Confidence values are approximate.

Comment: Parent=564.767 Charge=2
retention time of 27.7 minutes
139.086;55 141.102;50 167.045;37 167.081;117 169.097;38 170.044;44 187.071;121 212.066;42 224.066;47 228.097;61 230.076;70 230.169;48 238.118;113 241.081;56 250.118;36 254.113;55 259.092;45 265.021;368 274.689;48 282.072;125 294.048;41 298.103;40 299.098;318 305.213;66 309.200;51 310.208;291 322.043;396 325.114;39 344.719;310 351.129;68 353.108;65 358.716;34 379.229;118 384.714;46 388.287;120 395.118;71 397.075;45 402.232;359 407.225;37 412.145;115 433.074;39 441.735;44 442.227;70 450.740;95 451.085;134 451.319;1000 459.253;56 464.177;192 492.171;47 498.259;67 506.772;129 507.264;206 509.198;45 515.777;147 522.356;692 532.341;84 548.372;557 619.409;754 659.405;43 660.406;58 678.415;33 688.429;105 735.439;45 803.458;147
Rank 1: [+42.0106]-ANDS[+79.9663]PAK[+304.2071], 99%
Mods: acetylation on the N-terminus, phosphorylation on S4 and a TMTpro tag on K7; Cleavages seen: 4 of 6; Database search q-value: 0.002; Protein: Mitogen-activated protein kinase kinase kinase kinase 4 (MAP4K4, O95819); Location: 2-8; Species: Homo sapiens; Measured neutral mass: 1127.519 Da
Labelled peaks:
141.102,internal PA-CO
169.097,internal PA
228.097,b2
230.076,internal ND
305.213,whole tag
325.114,b3-H2O
344.719,y4-H3PO4++
397.075,internal NDS[+79.9663]
402.232,y5-H3PO4++
412.145,b4-H3PO4
451.319,y1
459.253,y6-H3PO4++
509.198,b5-H3PO4
515.777,prec-H3PO4++
522.356,y2
619.409,y3
688.429,y4-H3PO4
803.458,y5-H3PO4

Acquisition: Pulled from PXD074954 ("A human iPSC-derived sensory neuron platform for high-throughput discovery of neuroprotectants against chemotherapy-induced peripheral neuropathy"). In terms of species, the sample is from Homo sapiens. Recorded for this sample: run type: fraction series; extract: Fe-NTA phosphopeptide enrichment; fraction: 18. Proteins were proteolysed with trypsin. Spectra were recorded on Orbitrap Ascend using HCD fragmentation.